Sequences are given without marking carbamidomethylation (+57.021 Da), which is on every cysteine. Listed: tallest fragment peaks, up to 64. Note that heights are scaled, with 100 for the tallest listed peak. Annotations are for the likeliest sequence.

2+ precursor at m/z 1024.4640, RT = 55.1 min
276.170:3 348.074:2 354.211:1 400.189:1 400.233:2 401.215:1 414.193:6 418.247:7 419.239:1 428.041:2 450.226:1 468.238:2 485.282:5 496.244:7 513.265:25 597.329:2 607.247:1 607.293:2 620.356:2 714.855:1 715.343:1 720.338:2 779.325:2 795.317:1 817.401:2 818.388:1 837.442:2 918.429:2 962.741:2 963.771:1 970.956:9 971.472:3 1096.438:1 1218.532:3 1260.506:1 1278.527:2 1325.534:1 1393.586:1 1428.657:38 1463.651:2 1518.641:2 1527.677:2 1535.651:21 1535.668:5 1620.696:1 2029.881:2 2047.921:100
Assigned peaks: no assignments
Likeliest peptide: no peptide assigned

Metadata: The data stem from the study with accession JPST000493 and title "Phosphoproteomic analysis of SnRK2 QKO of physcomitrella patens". Experimental condition: organism: Physcomitrella patens. The digest was prepared with trypsin. The mass spectrometer was TripleTOF 5600.